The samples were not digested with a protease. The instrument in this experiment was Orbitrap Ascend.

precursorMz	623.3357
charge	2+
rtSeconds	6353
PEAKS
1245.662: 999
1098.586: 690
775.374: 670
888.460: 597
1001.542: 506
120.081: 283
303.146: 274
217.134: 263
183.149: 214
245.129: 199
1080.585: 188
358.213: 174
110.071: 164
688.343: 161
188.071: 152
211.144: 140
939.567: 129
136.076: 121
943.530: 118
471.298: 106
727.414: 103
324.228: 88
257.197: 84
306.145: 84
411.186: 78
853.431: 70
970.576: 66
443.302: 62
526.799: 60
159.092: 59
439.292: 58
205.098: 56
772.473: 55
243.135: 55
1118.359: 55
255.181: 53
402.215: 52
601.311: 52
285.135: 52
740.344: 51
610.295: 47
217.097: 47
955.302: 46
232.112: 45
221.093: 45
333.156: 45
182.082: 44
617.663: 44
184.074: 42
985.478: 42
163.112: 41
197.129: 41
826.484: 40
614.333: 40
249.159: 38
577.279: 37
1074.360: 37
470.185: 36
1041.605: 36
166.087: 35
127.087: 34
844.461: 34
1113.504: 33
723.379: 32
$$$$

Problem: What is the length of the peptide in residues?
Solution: 11 residues long.

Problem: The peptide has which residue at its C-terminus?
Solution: Phenylalanine, F.

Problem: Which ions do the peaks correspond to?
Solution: 166.087 (y_1 +F), 303.146 (y_2 +H), 402.215 (y_3 +V), 601.311 (y_5 +AQ), 688.343 (y_6 +S), 775.374 (y_7 +S), 888.460 (y_8 +L), 1001.542 (y_9 +L), 245.129 (b_2 +FP), 358.213 (b_3 +L), 471.298 (b_4 +L), 844.461 (b_8), 943.530 (b_9 +V), 1080.585 (b_10 +H), 285.135 (y_2-H2O), 217.134 (a_2), 443.302 (a_4), 614.333 (prec-H2O²⁺), 1245.662 (prec), 183.149 (PL-CO internal), 211.144 (PL internal), 324.228 (PLL internal), 110.071 (immonium H), 120.081 (immonium F)

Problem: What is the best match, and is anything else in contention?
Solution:
1) FPLLSSAQVHF (99%)

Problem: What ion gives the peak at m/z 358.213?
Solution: That's b_3 at m/z 358.213, in other words the first 3 residues (FPL), charge 1+.